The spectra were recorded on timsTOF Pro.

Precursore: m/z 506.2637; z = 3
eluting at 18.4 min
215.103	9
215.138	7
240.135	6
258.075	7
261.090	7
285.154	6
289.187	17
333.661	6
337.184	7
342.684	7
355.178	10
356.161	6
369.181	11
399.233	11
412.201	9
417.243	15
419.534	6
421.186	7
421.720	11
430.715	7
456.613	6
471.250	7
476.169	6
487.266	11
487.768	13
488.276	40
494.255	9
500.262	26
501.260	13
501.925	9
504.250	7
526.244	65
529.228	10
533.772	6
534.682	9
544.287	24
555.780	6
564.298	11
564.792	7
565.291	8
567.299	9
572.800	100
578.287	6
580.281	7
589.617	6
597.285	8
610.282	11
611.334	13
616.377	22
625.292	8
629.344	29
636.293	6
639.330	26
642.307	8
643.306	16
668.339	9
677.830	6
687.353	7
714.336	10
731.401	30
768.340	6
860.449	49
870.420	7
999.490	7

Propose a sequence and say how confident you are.
QMIGNIEDKAQAAK (very high)

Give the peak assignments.
internal-IGN 285.154 | y3 289.187 | b3-H2O 355.178 | b3-NH3 356.161 | y4-H2O 399.233 | b4-H2O 412.201 | y4 417.243 | y8-H2O 2+ 421.720 | y5-NH3 471.250 | y9 2+ 487.266 | y9 2+ iso1 487.768 | y5 488.276 | precursor-H2O 3+ 500.262 | b5-H2O 526.244 | y10 2+ 544.287 | y11 2+ 572.800 | y6 616.377 | y12 2+ 629.344 | b6-H2O 639.330 | y7 731.401 | y8 860.449

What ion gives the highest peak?
m/z 572.800 represents y11 2+, namely the last 11 residues (GNIEDKAQAAK), charge 2+.

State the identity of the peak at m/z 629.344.
It is y12 2+ at m/z 629.344: the last 12 residues (IGNIEDKAQAAK), charge 2+.